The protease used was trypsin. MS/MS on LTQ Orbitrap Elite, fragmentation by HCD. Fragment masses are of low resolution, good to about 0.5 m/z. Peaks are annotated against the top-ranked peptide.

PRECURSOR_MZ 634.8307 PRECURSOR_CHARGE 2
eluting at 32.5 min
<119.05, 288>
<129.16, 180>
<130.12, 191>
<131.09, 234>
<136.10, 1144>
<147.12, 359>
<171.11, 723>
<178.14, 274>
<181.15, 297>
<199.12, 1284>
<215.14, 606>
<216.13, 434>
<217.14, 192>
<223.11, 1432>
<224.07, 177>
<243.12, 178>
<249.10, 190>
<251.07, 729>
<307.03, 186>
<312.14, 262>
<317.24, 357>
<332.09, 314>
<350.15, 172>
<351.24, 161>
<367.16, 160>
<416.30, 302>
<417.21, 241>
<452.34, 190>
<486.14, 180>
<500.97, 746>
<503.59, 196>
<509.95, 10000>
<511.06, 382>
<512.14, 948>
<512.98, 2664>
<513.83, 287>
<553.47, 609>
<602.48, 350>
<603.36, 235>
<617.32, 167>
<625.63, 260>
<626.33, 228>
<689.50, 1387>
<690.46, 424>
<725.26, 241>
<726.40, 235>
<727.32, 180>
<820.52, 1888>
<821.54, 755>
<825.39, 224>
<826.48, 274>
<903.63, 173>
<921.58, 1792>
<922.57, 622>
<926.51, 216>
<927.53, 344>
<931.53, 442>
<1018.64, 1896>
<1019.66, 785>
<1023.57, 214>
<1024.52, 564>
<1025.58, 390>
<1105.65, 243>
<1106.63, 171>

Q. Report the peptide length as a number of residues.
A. 12 residues in total.

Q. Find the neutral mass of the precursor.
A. Evaluating 2 × (m/z − 1.00728) gives 1267.647 Da.

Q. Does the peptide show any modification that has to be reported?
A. No modification to report.

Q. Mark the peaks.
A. y1 = 147.12; y3 = 317.24; y4 = 416.30; y6 = 602.48; y7 = 689.50; y8 = 820.52; y9 = 921.58; y10 = 1018.64; y10²⁺ = 509.95; y11 = 1105.65; y11²⁺ = 553.47; b2 = 251.07; y1-H2O = 129.16; a2 = 223.11; a8 = 825.39; y7 isotope = 690.46; y8 isotope = 821.54; y9 isotope = 922.57; y10 isotope = 1019.66; y11 isotope = 1106.63

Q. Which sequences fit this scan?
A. YSPTMSSVVGLK
Est. probability: 99%
Not ruled out: none in contention

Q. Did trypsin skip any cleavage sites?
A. No site was missed.

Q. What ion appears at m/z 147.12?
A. The annotation at m/z 147.12 is y1, which stands for the last residue (K), charge 1+.

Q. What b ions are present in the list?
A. b2.

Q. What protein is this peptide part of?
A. DUF4825 domain-containing protein (Ccel_0433, B8I5Z9, Ruminiclostridium cellulolyticum), residues 202 to 213.